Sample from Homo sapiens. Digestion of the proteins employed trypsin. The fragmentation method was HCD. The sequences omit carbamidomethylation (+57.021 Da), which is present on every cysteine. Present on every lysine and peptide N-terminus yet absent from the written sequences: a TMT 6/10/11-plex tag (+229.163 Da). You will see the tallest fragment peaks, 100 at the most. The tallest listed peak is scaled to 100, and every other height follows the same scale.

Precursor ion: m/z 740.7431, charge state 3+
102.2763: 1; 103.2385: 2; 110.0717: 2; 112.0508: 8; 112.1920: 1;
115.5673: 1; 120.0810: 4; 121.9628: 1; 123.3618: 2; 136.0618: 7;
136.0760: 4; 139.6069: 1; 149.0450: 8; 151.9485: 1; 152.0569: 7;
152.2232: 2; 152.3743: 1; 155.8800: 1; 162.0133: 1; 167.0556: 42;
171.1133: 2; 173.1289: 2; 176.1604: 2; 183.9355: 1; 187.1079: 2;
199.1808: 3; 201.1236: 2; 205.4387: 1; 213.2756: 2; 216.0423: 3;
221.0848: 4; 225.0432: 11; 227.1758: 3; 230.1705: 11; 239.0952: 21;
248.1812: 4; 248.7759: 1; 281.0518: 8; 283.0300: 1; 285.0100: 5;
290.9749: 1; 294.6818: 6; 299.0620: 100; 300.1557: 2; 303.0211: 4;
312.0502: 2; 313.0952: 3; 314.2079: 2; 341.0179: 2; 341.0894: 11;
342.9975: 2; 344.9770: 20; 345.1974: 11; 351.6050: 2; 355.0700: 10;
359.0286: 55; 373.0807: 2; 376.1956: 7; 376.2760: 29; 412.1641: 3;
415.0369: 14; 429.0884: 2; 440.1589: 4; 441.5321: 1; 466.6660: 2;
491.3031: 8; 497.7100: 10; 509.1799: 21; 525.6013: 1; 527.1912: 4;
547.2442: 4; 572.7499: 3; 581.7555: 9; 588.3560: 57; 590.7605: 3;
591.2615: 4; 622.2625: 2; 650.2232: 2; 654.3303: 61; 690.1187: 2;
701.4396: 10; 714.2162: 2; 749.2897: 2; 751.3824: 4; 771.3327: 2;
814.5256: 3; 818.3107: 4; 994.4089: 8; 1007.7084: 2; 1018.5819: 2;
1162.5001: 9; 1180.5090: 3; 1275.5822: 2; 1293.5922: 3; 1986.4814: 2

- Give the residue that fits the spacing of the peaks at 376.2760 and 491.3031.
  Measured gap 115.0271 versus residue mass 115.0269: a match to aspartate (D).

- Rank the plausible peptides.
  1. DPPDPY[Phospho]VSLLLLPDK, 0.90

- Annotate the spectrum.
  b4: 654.3303
y3: 588.3560
y1: 376.2760
whole tag: 230.1705
b1: 345.1974
y4: 701.4396
b8-H2O: 1162.5001
b6: 994.4089
y2: 491.3031
y3^2: 294.6818
int. PY[Phospho]VS: 527.1912
immonium Y: 136.0760
b5: 751.3824
int. PY[Phospho]V: 440.1589
y5: 814.5256
immonium Y(ph): 216.0423
b9: 1293.5922
b8: 1180.5090
int. PPDPY[Phospho]: 650.2232
int. SLL: 314.2079
b9-H2O: 1275.5822
int. PPDPY[Phospho]V: 749.2897